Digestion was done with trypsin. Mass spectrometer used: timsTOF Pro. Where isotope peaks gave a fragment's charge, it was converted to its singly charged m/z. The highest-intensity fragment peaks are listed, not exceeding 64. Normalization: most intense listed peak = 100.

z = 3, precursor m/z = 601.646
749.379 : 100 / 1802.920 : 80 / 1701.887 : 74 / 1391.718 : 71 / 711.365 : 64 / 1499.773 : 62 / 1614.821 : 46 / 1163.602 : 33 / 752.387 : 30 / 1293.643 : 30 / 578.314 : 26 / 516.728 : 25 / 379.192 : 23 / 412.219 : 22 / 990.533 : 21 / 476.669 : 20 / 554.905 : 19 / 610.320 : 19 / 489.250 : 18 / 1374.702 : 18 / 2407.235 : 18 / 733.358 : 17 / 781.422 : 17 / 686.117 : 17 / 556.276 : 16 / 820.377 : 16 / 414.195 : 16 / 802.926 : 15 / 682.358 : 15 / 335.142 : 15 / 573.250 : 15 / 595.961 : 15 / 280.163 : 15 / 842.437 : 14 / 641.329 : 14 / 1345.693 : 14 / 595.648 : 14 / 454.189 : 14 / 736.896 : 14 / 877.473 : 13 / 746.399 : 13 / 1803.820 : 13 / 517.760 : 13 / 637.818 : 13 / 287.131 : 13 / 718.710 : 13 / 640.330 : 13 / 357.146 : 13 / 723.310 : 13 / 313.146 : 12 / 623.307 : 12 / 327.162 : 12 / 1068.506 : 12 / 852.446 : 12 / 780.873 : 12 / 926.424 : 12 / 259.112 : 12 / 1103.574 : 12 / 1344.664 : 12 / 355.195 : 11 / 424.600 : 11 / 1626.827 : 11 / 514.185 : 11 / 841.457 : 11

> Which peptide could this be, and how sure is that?
- TPNVVEATNKPDLYNK - very high

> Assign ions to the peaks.
- 749.379: y6
- 877.473: y7
- 1163.602: y10
- 1391.718: y12
- 802.926: y14^2
- 1701.887: y15
- 313.146: b3
- 412.219: b4
- 640.330: b6
- 711.365: b7
- 637.818: y11-H2O^2
- 1374.702: y12-NH3
- 736.896: y13-H2O^2
- 842.437: y15-H2O^2
- 623.307: b6-NH3
- 595.648: precursor-H2O^3
- 595.961: precursor-NH3^3
- 1802.920: precursor
- 610.320: internal PNVVEA

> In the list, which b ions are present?
b3, b4, b6 and b7.

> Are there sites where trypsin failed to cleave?
No missed sites.